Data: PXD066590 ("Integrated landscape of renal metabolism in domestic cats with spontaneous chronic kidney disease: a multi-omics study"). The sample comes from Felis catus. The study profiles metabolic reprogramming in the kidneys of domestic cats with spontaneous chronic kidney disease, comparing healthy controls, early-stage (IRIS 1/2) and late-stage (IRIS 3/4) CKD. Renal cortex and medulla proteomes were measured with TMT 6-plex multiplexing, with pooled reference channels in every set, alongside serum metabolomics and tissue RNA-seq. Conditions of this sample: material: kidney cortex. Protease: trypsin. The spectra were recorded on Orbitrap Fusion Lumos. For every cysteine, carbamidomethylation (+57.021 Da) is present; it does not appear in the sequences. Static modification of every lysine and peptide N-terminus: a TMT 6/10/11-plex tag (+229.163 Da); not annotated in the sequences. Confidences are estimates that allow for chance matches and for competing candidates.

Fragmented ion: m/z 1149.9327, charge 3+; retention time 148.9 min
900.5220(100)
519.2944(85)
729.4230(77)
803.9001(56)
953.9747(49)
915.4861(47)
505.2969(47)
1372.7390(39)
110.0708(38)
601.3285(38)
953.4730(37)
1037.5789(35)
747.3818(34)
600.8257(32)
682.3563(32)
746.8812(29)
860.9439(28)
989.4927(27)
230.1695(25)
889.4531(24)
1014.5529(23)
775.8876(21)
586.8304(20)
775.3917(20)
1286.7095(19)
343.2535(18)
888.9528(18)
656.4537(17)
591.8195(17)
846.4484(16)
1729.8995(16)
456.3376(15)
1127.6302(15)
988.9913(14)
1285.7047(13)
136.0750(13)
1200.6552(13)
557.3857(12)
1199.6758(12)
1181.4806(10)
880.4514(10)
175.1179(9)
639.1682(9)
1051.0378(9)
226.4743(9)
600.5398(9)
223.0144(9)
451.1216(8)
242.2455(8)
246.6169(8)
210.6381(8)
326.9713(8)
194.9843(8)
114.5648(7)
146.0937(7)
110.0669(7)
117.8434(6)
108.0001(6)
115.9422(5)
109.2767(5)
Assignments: 175.1179 -> y1 +R; 729.4230 -> y7; 915.4861 -> y9 +GE; 1014.5529 -> y10 +V; 1127.6302 -> y11 +L; 1285.7047 -> y13 +SA; 1372.7390 -> y14 +S; 343.2535 -> b1 +I; 456.3376 -> b2 +L; 557.3857 -> b3 +T; 656.4537 -> b4 +V; 900.5220 -> b6 +ED; 1037.5789 -> b7 +H; 519.2944 -> b7++; 600.8257 -> b8++ +Y; 682.3563 -> b9++ +Y; 746.8812 -> b10++ +E; 775.3917 -> b11++ +G; 803.9001 -> b12++ +G; 888.9528 -> b14++ +IG; 953.4730 -> b15++ +E; 988.9913 -> b16++ +A; 591.8195 -> b8-H2O++; 110.0708 -> immonium H; 136.0750 -> immonium Y; 230.1695 -> tag ion; 601.3285 -> b8++ M+1; 747.3818 -> b10++ M+1; 775.8876 -> b11++ M+1; 889.4531 -> b14++ M+1; 953.9747 -> b15++ M+1; 989.4927 -> b16++ M+1; 1286.7095 -> y13 M+1
Peptide call: ILTVEDHYYEGGIGEAVSSALVGEPGITVSR (0.99)
PTMs: only the fixed ones
Formula: C150[13C]4H244N37[15N]O51
Monoisotopic mass: 3446.7772 Da
Error: -0.3 ppm
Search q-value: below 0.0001
Stretches of unproven order: E5-D6, I13-G14, S19-A20, G23-E24, P25-S30